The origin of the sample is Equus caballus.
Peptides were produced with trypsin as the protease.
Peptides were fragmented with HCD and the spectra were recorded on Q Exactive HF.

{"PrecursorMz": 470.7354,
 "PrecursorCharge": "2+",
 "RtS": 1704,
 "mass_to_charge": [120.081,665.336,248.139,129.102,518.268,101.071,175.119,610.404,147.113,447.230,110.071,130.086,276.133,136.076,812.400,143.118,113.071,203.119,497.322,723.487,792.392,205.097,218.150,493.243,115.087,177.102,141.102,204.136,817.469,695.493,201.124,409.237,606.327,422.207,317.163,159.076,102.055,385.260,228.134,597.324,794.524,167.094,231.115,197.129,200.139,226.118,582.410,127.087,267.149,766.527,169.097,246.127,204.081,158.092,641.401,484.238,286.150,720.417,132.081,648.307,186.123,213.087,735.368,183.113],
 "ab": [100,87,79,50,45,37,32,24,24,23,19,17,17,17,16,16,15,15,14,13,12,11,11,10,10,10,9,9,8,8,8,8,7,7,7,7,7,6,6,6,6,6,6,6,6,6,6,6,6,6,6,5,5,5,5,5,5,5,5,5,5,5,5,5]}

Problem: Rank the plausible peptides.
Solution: [+57.0215]-AFFAGSQR (85%)

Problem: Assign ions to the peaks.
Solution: 101.071 a1, 120.081 immonium F, 158.092 y1-NH3, 175.119 y1, 248.139 a2, 276.133 b2, 286.150 y2-NH3, 447.230 y4, 518.268 y5, 648.307 y6-NH3, 665.336 y6, 812.400 y7